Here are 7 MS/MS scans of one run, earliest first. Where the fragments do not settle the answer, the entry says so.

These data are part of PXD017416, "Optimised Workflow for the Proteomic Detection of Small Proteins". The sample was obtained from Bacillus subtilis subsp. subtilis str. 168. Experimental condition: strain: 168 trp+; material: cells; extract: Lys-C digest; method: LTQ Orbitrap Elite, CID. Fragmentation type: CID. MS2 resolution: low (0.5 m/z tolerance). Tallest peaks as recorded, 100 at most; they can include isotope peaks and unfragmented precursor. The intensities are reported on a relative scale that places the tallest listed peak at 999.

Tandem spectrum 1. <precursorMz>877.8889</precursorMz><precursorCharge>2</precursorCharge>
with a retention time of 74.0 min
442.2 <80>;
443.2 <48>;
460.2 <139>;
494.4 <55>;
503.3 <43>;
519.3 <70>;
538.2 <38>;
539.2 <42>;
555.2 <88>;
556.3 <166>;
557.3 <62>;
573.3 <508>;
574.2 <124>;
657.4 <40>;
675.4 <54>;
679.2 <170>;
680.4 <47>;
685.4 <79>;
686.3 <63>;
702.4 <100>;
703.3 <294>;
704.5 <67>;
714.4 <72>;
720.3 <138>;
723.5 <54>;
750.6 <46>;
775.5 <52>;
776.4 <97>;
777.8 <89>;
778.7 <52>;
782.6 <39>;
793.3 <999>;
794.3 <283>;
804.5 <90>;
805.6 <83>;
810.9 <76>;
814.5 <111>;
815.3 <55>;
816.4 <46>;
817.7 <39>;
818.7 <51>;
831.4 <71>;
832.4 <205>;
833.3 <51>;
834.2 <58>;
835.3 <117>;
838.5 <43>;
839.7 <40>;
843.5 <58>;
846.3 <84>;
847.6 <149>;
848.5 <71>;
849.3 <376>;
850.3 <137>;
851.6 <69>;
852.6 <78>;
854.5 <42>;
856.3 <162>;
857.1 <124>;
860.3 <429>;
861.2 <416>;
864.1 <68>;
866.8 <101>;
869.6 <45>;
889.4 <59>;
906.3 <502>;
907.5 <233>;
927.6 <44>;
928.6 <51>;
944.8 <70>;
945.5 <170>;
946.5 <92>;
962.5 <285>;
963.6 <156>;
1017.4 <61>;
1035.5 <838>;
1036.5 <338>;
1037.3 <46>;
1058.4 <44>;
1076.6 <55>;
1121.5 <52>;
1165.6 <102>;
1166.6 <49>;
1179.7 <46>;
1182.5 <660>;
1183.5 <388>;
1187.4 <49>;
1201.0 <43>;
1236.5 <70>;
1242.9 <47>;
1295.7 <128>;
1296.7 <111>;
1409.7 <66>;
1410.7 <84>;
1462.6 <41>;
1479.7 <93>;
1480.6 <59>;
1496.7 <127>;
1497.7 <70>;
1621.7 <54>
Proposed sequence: (cam)-SNSNLFEINC(cam)NEEK, probability 0.55
Annotation: [(442.2, "b4-H2O"), (460.2, "b4"), (519.3, "y4"), (555.2, "b5-H2O"), (556.3, "b5-NH3"), (557.3, "b5-NH3+i"), (573.3, "b5"), (574.2, "b5+i"), (679.2, "y5"), (680.4, "y5+i"), (702.4, "b6-H2O"), (703.3, "b6-NH3"), (704.5, "b6-NH3+i"), (720.3, "b6"), (793.3, "y6"), (794.3, "y6+i"), (831.4, "b7-H2O"), (832.4, "b7-NH3"), (833.3, "b7-NH3+i"), (849.3, "b7"), (850.3, "b7+i"), (889.4, "y7-NH3"), (906.3, "y7"), (907.5, "y7+i"), (945.5, "b8-NH3"), (946.5, "b8-NH3+i"), (962.5, "b8"), (963.6, "b8+i"), (1017.4, "y8-H2O"), (1035.5, "y8"), (1036.5, "y8+i"), (1058.4, "b9-H2O"), (1076.6, "b9"), (1165.6, "y9-NH3"), (1166.6, "y9-NH3+i"), (1182.5, "y9"), (1183.5, "y9+i"), (1236.5, "b10"), (1295.7, "y10"), (1296.7, "y10+i"), (1409.7, "y11"), (1462.6, "b12-NH3"), (1479.7, "b12 or y12-NH3"), (1496.7, "y12"), (1497.7, "y12+i")]

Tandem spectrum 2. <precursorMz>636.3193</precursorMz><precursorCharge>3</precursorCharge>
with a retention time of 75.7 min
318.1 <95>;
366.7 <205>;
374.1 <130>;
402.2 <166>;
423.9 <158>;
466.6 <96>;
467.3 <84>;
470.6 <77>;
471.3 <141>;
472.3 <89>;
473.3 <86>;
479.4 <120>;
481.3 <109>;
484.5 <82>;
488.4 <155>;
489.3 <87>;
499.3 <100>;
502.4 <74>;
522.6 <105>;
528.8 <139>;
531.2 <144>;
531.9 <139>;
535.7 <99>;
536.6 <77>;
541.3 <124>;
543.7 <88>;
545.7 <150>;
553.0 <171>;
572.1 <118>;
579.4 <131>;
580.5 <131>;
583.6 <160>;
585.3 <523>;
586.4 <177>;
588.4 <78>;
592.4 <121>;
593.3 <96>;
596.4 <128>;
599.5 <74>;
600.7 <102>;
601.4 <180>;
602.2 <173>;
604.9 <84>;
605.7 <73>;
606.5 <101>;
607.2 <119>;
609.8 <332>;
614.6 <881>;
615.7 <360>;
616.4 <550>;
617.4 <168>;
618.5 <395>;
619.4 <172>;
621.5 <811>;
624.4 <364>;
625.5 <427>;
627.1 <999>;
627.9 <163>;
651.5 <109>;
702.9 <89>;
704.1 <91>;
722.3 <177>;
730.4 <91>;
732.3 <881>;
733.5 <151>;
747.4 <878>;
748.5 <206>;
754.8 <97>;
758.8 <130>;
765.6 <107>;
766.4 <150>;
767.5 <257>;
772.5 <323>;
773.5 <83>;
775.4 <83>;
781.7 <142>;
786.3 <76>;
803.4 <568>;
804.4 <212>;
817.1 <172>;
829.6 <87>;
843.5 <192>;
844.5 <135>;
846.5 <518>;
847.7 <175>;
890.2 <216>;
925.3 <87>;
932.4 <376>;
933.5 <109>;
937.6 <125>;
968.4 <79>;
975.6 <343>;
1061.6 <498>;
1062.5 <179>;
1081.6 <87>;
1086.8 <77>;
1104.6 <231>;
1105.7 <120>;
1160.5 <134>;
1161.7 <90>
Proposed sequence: (cam)-RQENFAEEVMNQVKK, probability 0.60
Annotation: [(366.7, "b5²⁺"), (402.2, "b6²⁺"), (423.9, "y7²⁺"), (466.6, "b7²⁺"), (488.4, "y8²⁺"), (502.4, "y4"), (531.2, "b8²⁺"), (553.0, "y9²⁺"), (585.3, "b4"), (586.4, "b4+i"), (588.4, "y10²⁺"), (616.4, "y5"), (617.4, "y5+i"), (732.3, "b5"), (733.5, "b5+i"), (747.4, "y6"), (748.5, "y6+i"), (767.5, "b12²⁺"), (786.3, "b6-NH3"), (803.4, "b6"), (804.4, "b6+i"), (817.1, "b13²⁺"), (846.5, "y7"), (932.4, "b7"), (933.5, "b7+i"), (975.6, "y8"), (1061.6, "b8"), (1062.5, "b8+i"), (1104.6, "y9"), (1105.7, "y9+i"), (1160.5, "b9"), (1161.7, "b9+i")]

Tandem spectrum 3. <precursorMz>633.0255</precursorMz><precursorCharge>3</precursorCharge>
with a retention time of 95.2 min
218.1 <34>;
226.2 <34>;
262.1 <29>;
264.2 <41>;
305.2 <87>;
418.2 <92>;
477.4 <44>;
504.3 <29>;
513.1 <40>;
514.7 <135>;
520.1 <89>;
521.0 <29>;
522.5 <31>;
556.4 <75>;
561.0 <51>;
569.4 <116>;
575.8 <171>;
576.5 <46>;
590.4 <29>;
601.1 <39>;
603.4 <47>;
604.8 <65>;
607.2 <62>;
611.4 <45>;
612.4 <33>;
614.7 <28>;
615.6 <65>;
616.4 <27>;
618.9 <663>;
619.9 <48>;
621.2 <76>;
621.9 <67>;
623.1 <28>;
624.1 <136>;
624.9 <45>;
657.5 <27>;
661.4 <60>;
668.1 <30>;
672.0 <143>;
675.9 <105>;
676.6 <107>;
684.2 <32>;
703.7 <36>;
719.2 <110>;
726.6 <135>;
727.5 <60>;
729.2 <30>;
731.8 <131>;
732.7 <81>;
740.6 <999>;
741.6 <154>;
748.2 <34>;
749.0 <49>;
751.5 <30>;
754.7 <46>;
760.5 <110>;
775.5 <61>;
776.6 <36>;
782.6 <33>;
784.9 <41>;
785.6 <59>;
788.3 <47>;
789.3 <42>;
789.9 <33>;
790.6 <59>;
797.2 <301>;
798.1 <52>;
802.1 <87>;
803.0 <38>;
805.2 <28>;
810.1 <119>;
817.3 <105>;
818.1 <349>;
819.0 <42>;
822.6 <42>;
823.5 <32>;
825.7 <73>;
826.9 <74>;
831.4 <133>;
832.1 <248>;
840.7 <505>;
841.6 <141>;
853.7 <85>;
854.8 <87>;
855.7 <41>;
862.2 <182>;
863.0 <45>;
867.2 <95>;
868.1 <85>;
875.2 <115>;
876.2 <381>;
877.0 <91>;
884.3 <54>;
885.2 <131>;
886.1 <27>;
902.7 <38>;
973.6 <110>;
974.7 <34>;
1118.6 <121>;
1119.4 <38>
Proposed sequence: (carb)-ERLQRLNALVNEISAK, probability 0.85
Annotation: [(218.1, "y2"), (305.2, "y3"), (418.2, "y4"), (569.4, "b9²⁺"), (575.8, "y15³⁺"), (618.9, "b10²⁺"), (661.4, "y6"), (675.9, "b11²⁺"), (740.6, "b12²⁺"), (760.5, "y7"), (797.2, "b13²⁺"), (840.7, "b14²⁺"), (867.2, "b15-H2O²⁺"), (876.2, "b15²⁺")]

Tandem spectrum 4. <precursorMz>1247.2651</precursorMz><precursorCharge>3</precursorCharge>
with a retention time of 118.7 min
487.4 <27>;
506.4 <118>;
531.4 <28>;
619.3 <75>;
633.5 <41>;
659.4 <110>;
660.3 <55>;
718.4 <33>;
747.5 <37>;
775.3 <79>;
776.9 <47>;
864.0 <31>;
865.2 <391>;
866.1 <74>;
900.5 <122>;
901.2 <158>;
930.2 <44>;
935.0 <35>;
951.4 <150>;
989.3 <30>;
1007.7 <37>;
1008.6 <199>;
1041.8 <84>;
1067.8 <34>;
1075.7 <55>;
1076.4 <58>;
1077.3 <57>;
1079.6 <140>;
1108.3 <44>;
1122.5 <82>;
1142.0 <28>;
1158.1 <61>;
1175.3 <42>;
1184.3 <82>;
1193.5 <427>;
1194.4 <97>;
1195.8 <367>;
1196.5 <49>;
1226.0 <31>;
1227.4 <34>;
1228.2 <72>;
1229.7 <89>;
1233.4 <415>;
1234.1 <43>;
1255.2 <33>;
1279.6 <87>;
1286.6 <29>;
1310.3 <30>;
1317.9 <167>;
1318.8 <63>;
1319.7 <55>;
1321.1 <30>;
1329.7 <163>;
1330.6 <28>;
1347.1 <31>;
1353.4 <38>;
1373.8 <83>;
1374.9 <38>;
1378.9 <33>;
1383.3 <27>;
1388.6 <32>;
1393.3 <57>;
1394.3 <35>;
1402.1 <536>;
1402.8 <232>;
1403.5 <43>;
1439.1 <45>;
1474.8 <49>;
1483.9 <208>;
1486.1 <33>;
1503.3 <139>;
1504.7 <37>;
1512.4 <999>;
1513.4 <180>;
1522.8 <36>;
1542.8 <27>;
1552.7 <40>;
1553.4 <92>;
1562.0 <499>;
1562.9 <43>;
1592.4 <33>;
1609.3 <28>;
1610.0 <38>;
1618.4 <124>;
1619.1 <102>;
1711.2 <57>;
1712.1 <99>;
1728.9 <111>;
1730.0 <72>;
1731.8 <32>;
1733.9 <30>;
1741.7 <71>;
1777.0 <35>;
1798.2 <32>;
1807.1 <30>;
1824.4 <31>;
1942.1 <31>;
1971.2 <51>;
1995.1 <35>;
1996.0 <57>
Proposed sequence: (carb)-IYGEIVGYGSTGDAYHITAPAQDGEGGARAMQEAIK, probability 0.40
Annotation: [(506.4, "b4"), (619.3, "b5"), (659.4, "y13²⁺"), (718.4, "b6"), (864.0, "b16²⁺"), (865.2, "y17²⁺"), (900.5, "y18²⁺"), (951.4, "y19²⁺"), (1007.7, "y20²⁺"), (1184.3, "y23-H2O²⁺"), (1193.5, "y23²⁺"), (1279.6, "y25²⁺"), (1317.9, "y13"), (1318.8, "y13+i"), (1329.7, "y26²⁺"), (1402.1, "y28²⁺"), (1542.8, "y15-H2O"), (1712.1, "y17-NH3"), (1728.9, "y17"), (1730.0, "y17+i")]

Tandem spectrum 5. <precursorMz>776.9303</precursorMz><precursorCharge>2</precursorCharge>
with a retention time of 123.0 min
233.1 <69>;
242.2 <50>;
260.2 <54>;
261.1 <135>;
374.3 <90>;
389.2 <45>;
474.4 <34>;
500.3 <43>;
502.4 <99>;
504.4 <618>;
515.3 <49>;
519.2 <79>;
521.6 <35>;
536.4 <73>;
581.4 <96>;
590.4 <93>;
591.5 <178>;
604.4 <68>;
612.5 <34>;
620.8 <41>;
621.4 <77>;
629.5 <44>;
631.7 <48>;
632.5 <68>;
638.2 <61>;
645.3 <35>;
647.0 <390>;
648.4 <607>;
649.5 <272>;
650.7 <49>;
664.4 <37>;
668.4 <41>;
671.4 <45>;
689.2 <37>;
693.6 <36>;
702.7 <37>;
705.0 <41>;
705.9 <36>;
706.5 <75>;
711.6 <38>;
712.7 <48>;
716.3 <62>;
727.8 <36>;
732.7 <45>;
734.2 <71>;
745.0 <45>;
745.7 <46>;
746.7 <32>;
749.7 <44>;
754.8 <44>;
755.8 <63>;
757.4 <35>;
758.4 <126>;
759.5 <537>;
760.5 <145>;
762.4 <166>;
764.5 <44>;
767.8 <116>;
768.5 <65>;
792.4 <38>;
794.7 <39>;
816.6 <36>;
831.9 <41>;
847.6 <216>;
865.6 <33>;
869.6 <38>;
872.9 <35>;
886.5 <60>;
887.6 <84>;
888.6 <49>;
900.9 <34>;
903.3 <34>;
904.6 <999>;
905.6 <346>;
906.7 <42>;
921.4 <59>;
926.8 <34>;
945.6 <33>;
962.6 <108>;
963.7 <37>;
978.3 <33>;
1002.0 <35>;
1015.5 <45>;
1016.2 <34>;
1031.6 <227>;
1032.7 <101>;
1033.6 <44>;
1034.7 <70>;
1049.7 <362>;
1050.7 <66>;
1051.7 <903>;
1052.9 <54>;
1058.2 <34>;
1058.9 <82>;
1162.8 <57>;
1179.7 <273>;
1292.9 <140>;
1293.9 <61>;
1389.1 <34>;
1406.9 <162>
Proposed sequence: (carb)-HVIQEKDGVPFLK, probability 0.40
Annotation: [(260.2, "y2"), (504.4, "y4"), (521.6, "b4"), (632.5, "b5-H2O"), (758.4, "y7-NH3"), (767.8, "precursor-H2O²⁺"), (1031.6, "b9-H2O"), (1049.7, "b9"), (1050.7, "b9+i"), (1406.9, "b12")]

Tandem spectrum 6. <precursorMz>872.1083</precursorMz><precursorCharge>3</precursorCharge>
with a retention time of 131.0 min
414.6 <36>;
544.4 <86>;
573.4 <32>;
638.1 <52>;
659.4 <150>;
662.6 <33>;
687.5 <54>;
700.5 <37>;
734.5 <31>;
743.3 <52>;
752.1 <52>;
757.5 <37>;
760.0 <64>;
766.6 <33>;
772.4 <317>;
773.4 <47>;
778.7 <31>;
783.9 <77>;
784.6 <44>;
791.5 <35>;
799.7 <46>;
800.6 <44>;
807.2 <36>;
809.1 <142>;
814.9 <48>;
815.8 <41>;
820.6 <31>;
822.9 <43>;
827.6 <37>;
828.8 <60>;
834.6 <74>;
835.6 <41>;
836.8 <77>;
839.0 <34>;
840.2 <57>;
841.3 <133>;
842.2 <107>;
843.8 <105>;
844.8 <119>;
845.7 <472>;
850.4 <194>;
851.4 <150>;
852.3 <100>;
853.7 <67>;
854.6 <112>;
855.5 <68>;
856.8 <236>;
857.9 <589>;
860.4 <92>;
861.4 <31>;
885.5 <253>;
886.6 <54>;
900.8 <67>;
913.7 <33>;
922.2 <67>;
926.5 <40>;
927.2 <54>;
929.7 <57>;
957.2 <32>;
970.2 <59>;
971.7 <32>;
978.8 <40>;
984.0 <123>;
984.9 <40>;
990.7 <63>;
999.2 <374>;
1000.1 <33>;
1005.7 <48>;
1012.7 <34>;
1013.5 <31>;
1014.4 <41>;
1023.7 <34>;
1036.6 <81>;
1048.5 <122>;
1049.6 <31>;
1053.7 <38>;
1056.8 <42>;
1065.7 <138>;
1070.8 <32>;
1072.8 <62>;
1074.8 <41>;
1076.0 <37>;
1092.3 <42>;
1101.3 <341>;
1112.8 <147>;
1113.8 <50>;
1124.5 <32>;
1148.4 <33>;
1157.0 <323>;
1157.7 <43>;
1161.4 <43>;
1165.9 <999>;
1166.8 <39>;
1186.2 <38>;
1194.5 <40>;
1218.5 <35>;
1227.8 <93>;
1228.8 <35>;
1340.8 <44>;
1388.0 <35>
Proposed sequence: (carb)-IKEAYDREPELDNLLLDSYFK, probability 0.60; else IK(carb)EAYDREPELDNLLLDSYFK, probability 0.25
The doubt is over which residue is modified.
Annotation (best match): [(544.4, "y4"), (659.4, "y5"), (772.4, "y6"), (773.4, "y6+i"), (783.9, "y13²⁺"), (809.1, "b13²⁺"), (856.8, "b14-H2O²⁺ or b14-NH3²⁺"), (885.5, "y7"), (886.6, "y7+i"), (926.5, "y15²⁺"), (984.0, "y16²⁺"), (1048.5, "b8"), (1049.6, "b8+i"), (1065.7, "y17²⁺"), (1101.3, "y18²⁺"), (1112.8, "y9"), (1113.8, "y9+i"), (1165.9, "y19²⁺"), (1227.8, "y10"), (1228.8, "y10+i"), (1340.8, "y11")]

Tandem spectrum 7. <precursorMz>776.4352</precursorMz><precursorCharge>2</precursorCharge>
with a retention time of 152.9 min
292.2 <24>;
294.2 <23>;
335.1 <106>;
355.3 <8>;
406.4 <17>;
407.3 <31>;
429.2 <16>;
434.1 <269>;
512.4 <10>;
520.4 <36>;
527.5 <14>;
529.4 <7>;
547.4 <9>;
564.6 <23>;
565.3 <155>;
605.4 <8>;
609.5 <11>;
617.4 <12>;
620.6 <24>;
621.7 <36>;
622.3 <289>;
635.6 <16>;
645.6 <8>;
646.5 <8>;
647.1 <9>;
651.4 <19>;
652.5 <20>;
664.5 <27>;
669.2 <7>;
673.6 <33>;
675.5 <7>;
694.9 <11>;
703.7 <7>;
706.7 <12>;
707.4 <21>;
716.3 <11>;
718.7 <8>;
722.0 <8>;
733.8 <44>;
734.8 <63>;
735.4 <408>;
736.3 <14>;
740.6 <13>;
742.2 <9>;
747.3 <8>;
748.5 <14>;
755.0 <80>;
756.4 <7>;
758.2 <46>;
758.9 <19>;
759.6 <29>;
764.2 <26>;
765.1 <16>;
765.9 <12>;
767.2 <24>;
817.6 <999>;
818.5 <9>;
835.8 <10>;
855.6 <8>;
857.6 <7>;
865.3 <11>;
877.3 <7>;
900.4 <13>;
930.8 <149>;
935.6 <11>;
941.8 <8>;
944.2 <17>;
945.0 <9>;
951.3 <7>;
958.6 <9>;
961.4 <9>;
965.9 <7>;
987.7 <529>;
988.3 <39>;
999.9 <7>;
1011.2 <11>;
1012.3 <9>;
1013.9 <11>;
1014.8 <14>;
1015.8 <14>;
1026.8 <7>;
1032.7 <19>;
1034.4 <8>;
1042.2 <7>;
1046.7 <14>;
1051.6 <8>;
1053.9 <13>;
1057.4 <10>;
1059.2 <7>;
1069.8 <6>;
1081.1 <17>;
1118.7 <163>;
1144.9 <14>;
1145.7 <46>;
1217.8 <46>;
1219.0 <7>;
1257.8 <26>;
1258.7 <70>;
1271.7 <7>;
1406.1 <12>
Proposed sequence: (carb)-YQVMGIPSLLIFK, probability 0.90
Annotation: [(294.2, "y2"), (335.1, "b2"), (407.3, "y3"), (434.1, "b3"), (520.4, "y4"), (565.3, "b4"), (622.3, "b5"), (664.5, "y12-H2O²⁺"), (673.6, "y12²⁺"), (707.4, "a6"), (735.4, "b6"), (736.3, "b6+i"), (817.6, "y7"), (818.5, "y7+i"), (930.8, "y8"), (987.7, "y9"), (1118.7, "y10"), (1145.7, "b10"), (1217.8, "y11"), (1219.0, "y11+i"), (1258.7, "b11")]